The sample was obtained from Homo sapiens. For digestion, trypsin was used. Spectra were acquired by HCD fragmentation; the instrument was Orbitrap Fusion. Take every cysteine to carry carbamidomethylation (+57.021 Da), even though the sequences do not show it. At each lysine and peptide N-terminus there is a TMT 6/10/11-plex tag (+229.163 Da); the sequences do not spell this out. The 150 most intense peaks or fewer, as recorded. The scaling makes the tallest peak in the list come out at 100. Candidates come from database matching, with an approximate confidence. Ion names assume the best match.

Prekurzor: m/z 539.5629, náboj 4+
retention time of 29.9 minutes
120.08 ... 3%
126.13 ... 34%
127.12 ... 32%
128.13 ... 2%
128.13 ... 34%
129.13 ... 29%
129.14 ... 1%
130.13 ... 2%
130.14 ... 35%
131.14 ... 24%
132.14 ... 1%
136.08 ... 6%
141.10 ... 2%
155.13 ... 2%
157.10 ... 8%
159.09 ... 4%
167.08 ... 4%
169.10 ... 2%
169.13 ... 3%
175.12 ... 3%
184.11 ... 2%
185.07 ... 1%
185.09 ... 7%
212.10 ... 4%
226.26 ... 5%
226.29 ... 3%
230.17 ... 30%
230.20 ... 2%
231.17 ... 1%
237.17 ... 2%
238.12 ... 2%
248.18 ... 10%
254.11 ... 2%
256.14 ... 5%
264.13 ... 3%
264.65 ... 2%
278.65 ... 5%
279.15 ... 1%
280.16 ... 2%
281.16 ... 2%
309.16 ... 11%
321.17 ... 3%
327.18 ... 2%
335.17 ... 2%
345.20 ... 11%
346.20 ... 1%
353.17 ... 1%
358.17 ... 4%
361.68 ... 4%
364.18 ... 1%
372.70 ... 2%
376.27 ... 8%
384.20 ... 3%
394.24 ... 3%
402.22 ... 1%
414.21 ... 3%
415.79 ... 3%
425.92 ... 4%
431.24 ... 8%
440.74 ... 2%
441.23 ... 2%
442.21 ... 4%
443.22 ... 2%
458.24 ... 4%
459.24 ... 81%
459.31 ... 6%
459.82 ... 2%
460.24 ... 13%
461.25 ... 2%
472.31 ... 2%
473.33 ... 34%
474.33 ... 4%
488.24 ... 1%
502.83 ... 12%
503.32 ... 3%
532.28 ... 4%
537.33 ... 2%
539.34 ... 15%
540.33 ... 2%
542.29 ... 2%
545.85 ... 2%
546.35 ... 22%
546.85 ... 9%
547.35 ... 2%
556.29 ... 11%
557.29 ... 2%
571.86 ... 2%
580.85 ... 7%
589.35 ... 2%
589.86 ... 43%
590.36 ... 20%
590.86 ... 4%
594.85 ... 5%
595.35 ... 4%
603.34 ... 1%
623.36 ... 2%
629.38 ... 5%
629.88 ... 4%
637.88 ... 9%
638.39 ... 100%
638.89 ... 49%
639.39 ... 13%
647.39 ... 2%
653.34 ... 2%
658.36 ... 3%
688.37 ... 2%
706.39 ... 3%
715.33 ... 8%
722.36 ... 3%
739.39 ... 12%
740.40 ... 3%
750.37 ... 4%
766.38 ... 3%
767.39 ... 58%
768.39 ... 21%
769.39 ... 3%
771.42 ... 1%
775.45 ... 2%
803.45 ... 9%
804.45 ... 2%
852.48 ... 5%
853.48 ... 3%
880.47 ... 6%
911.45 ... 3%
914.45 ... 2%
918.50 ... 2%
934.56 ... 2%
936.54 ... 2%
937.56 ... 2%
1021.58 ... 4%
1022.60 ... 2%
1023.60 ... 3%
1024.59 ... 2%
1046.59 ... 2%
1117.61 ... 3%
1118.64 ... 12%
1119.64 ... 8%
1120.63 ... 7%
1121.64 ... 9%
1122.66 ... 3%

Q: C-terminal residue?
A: Lysine [K].

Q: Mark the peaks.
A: y1 +K (376.27) | y2 +P (473.33) | y2^2 (237.17) | y3^2 +K (415.79) | y4^2 +S (459.31) | y5^2 +S (502.83) | y6^2 +S (546.35) | y7^2 +S (589.86) | y8^2 +P (638.39) | y8^3 (425.92) | b1 +D (345.20) | b2 +N (459.24) | b3 +P (556.29) | b4 +P (653.34) | b5 +N (767.39) | b6 +I (880.47) | y6-H2O^2 (537.33) | y7-H2O^2 (580.85) | y8-H2O^2 (629.38) | b2-H2O (441.23) | b2-NH3 (442.21) | b5-NH3 (750.37) | a2 (431.24) | a5 (739.39) | a6 (852.48) | int PS-CO (157.10) | int PS-H2O (167.08) | int NP-CO (184.11) | int PS (185.09) | int NP (212.10) | int NPP (309.16) | int PSSSSK (803.45) | whole tag (230.17) | tag reporter (126.13) | tag reporter (127.12) | tag reporter (128.13) | tag reporter (128.13) | tag reporter (129.13) | tag reporter (129.14) | tag reporter (130.13) | tag reporter (130.14) | tag reporter (131.14) | tag reporter+i (132.14) | whole tag+i (231.17) | b2-NH3+i (443.22) | y4^2+i (459.82) | b2+i (460.24) | y2+i (474.33) | y6^2+i (546.85) | y6^2+2i (547.35) | b3+i (557.29) | y7^2+i (590.36) | y7^2+2i (590.86) | y8-H2O^2+i (629.88) | y8^2+i (638.89) | y8^2+2i (639.39) | a5+i (740.40) | b5+i (768.39) | b5+2i (769.39) | int PSSSSK+i (804.45) | a6+i (853.48)

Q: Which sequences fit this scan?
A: DNPPNIPSSSSKPK
Confidence: 99%
Competing matches: -

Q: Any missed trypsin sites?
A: No.

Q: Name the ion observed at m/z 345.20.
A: The peak at m/z 345.20 is assigned to b1, which represents the first residue (D), charge 1+.

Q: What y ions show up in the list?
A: y1, y2, y3, y4, y5, y6, y7 and y8.

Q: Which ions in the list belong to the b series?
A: b1, b2, b3, b4, b5 and b6.